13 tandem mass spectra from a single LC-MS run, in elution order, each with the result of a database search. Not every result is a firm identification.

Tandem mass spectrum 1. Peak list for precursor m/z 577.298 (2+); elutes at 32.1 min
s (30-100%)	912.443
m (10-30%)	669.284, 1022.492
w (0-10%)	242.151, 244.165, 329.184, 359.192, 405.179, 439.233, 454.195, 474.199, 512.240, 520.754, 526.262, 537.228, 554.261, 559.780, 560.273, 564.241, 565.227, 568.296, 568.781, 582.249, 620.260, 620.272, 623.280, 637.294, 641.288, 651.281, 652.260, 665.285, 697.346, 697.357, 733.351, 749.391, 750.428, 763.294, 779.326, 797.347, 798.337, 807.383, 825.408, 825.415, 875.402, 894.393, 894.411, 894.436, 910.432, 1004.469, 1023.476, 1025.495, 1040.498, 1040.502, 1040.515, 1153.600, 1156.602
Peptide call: IQSQD(-h2o)QIDPK 0.90
Chemical formula: C49H80N14O18
Identified fragments:
- y2, 244.165
- y3, 359.192
- y6, 697.357
- y7, 825.408
- y8, 912.443
- y9, 1040.502
- y9++, 520.754
- b2, 242.151
- b3, 329.184
- b5, 554.261
- b8, 910.432
- y8-H2O, 894.436
- y9-H2O, 1022.492
- y9-NH3, 1023.476
- y9-NH3++, 512.240
- b4-H2O, 439.233
- b5-NH3, 537.228
- b6-NH3, 665.285
- a5, 526.262
- precursor-H2O++, 568.296
- precursor-NH3++, 568.781
- int. D(-h2o)QID, 454.195

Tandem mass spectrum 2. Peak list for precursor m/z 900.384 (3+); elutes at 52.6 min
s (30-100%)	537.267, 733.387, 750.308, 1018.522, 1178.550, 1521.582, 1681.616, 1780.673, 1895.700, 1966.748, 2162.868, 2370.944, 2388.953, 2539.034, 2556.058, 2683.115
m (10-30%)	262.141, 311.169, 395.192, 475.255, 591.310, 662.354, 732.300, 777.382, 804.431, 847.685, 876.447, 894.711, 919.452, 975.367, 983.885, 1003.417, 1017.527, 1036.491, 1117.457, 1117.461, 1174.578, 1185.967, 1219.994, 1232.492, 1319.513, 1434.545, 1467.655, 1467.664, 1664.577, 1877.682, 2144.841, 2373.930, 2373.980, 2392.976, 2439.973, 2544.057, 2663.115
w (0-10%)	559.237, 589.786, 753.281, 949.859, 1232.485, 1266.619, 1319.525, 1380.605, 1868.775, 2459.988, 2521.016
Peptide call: AAPAPEPVADVC(cam)SDSDND(-h2o)GVC(cam)DNVDK 0.80
Identified fragments:
- y2, 262.141
- y4, 475.255
- y6, 750.308
- y9, 1003.417
- y10, 1117.457
- y10++, 559.237
- y11, 1232.485
- y12, 1319.513
- y13, 1434.545
- y14, 1521.582
- y15, 1681.616
- y16, 1780.673
- y17, 1895.700
- y18, 1966.748
- y18++, 983.885
- y20, 2162.868
- y22, 2388.953
- y23, 2459.988
- b4, 311.169
- b6, 537.267
- b8, 733.387
- b9, 804.431
- b10, 919.452
- b11, 1018.522
- b12, 1178.550
- b14, 1380.605
- b15, 1467.655
- y6-H2O, 732.300
- y15-NH3, 1664.577
- y17-H2O, 1877.682
- y18-NH3++, 975.367
- y20-H2O, 2144.841
- y22-H2O, 2370.944
- y22-H2O++, 1185.967
- y24-H2O, 2539.034
- precursor-NH3+++, 894.711
- int. PAPE, 395.192
- int. PAPEPV, 591.310

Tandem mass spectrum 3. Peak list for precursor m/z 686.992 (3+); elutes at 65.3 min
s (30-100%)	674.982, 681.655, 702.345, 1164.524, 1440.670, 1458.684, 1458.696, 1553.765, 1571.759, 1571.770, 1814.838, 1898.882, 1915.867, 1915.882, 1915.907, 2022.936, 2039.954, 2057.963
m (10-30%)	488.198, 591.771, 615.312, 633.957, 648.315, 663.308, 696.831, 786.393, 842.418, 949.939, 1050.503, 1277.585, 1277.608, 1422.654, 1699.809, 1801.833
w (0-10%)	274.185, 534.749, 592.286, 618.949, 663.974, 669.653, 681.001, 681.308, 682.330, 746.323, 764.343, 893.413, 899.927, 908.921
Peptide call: unassigned

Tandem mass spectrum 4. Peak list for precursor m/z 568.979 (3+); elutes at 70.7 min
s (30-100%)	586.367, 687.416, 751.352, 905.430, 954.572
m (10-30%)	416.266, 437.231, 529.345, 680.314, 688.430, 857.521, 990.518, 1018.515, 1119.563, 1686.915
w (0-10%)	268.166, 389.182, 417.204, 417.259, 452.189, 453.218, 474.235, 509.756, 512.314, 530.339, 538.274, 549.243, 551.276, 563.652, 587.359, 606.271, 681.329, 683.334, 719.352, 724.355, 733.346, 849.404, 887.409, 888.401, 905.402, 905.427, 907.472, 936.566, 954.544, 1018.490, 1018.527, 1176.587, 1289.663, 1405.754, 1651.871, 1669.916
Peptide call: WLHNQ(deam)APGITGLIQR 0.70; else WLHN(deam)QAPGITGLIQR 0.30
Identified fragments for the first candidate:
- y3, 416.266
- y4, 529.345
- y5, 586.367
- y6, 687.416
- y8, 857.521
- y9, 954.572
- y13, 1405.754
- b3, 437.231
- b4, 551.276
- b5, 680.314
- b6, 751.352
- b8, 905.427
- b8++, 453.218
- b9, 1018.515
- b9++, 509.756
- b10, 1119.563
- b11, 1176.587
- b12, 1289.663
- y4-NH3, 512.314
- y9-H2O, 936.566
- b6-H2O, 733.346
- b8-H2O, 887.409
- b8-NH3, 888.401
- a9, 990.518
- int. PGI, 268.166
- int. HNQ(deam)A, 452.189

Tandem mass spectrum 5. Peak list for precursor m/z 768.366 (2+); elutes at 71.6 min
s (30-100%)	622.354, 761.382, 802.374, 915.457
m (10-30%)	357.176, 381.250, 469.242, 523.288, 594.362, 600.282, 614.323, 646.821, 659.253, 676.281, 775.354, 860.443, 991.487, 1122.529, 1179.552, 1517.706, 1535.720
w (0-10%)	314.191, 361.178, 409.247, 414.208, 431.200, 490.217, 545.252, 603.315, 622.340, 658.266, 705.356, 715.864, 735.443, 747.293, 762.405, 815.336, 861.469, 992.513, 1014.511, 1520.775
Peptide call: GE(cam)LGMMVGTLEEGR 0.40; else (cam)-GELGMMVGTLEEGR 0.25
Identified fragments for the first candidate:
- y3, 361.178
- y4, 490.217
- y5, 603.315
- y7, 761.382
- y8, 860.443
- y9, 991.487
- y10, 1122.529
- y11, 1179.552
- y12++, 646.821
- b3, 357.176
- b6, 676.281
- b7, 775.354
- b6-H2O, 658.266
- precursor, 1535.720

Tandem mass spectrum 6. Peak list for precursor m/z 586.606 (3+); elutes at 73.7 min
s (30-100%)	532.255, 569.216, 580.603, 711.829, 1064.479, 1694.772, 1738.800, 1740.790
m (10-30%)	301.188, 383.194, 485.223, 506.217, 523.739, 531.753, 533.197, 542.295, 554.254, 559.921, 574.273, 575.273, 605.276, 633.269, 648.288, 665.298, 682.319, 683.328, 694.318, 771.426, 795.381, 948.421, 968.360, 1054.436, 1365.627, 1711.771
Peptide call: QYTPGFPGDLIEDGPK with an aluminium ion in place of three protons (+23.958 Da) (unlocalised) 0.40
Identified fragments:
- y3, 301.188
- y5, 569.216
- y7, 795.381
- y10, 1064.479
- y13, 1365.627
- y13++, 683.328
- b6, 694.318
- y10-H2O++, 523.739
- precursor-H2O+++, 580.603
- int. PGDL, 383.194

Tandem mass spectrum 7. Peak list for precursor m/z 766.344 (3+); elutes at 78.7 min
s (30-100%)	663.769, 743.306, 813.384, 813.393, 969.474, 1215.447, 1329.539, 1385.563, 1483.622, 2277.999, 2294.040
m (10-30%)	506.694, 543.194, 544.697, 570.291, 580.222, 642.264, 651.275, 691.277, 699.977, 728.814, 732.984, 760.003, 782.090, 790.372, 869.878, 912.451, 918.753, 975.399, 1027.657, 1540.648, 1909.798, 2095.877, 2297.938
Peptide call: DNGHQGEW(ox)M(ox)AGLGVGFNFGGSK 0.25; else DNGH(ox)QGEWM(ox)AGLGVGFNFGGSK 0.10
Identified fragments for the first candidate:
- y8, 813.393
- y9, 912.451
- y10, 969.474
- y12++, 570.291
- b11, 1215.447
- b13, 1385.563
- b18++, 975.399

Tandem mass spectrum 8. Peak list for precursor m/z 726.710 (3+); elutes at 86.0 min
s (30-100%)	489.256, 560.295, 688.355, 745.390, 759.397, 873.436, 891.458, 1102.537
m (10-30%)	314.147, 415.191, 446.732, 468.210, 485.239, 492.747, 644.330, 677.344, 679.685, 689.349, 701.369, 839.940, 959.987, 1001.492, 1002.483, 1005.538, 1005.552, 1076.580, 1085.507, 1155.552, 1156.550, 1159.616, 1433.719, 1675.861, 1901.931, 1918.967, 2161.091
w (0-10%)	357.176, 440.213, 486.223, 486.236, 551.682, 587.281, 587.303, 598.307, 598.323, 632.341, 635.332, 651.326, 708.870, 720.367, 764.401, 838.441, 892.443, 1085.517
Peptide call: IQN(deam)QLFFIATQNAQAWQR 0.60; else IQ(deam)NQLFFIATQNAQAWQR 0.35
Identified fragments for the first candidate:
- y3, 489.256
- y4, 560.295
- y5, 688.355
- y6, 759.397
- y7, 873.436
- y8, 1001.492
- y9, 1102.537
- y10++, 587.281
- y12, 1433.719
- b3, 357.176
- b4, 485.239
- b5, 598.323
- b6, 745.390
- b7, 892.443
- b8, 1005.538
- b9, 1076.580
- y9-NH3, 1085.517
- y10-H2O, 1155.552
- y10-NH3, 1156.550
- y11-NH3++, 635.332
- y14-H2O, 1675.861
- y14-H2O++, 838.441
- y16-H2O, 1918.967
- y16-H2O++, 959.987
- b4-NH3, 468.210
- b10-H2O, 1159.616
- int. QNA, 314.147
- int. ATQN, 415.191

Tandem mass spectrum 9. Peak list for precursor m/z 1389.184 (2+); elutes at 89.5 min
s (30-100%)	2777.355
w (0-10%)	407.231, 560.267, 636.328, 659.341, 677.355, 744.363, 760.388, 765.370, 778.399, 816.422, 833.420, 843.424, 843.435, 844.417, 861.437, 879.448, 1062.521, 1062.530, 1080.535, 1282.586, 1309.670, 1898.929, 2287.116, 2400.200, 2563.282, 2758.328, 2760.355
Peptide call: VDYLSVTTPYGISVSDW(ox)IEQTYPK 0.75
Identified fragments:
- y3, 407.231
- y5, 636.328
- y6, 765.370
- y8, 1080.535
- y10, 1282.586
- y16, 1898.929
- y20, 2287.116
- y21, 2400.200
- y22, 2563.282
- b6, 677.355
- b7, 778.399
- b8, 879.448
- b12, 1309.670
- y8-H2O, 1062.521
- b5-H2O, 560.267
- b6-H2O, 659.341
- b7-H2O, 760.388
- b8-H2O, 861.437
- precursor, 2777.355

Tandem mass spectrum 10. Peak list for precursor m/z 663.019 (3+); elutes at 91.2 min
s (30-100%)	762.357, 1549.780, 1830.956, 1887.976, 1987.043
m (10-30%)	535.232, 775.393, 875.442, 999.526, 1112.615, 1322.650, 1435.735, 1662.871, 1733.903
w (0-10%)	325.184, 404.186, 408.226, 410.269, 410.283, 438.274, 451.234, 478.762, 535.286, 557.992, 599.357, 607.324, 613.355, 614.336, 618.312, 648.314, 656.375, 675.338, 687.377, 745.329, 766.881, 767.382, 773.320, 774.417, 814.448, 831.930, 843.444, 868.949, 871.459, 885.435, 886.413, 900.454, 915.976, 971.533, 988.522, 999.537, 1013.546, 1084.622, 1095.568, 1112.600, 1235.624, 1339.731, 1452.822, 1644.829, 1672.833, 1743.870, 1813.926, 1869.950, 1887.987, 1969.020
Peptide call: unidentified

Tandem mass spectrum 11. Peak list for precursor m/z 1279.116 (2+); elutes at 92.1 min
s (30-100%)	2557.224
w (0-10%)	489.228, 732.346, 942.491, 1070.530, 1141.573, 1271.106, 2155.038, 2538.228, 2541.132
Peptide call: STNVSNN(deam)FGSFLFAGAPLDNDQIK 0.20; else STNVSN(deam)NFGSFLFAGAPLDNDQIK 0.20; else STNVSNNFGSFLFAGAPLDNDQIK picked at isotope +1 0.10; else STN(deam)VSNNFGSFLFAGAPLDNDQIK 0.05
Identified fragments for the first candidate:
- y6, 732.346
- y8, 942.491
- y10, 1070.530
- y11, 1141.573
- b5, 489.228

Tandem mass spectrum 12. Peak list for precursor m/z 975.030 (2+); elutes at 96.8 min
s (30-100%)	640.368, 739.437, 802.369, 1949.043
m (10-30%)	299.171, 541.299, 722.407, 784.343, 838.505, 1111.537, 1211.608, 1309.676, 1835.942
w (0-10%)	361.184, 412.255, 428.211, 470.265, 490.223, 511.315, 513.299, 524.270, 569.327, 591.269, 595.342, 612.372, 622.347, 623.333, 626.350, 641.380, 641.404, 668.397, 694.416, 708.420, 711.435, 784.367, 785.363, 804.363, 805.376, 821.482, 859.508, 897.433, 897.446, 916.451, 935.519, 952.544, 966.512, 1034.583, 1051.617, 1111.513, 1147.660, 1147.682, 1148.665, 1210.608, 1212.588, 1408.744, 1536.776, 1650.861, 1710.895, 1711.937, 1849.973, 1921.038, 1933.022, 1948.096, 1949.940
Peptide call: no peptide assigned

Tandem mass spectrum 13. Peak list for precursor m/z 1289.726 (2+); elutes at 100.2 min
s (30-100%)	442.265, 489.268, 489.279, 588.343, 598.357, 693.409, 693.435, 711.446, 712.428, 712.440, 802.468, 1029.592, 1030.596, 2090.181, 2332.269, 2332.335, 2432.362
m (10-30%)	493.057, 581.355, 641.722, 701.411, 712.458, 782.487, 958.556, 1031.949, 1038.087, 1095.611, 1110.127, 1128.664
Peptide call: IVNAISLPAQ(deam)SAGNLVAGVTIVQLTQ 0.70; else IVNAISLPAQSAGN(deam)LVAGVTIVQLTQ 0.15
Identified fragments for the first candidate:
- y4, 489.268
- y5, 588.343
- y6, 701.411
- y7, 802.468
- y9, 958.556
- y10, 1029.592
- y11, 1128.664
- b6, 598.357
- b7, 711.446
- b11, 1095.611
- b22, 2090.181
- b25, 2432.362
- b7-H2O, 693.435
- int. TIVQ, 442.265
- y10 isotope, 1030.596

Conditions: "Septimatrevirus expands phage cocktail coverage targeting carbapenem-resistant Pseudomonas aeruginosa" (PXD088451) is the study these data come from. The proteins had been digested by trypsin. Acquisition instrument: timsTOF HT.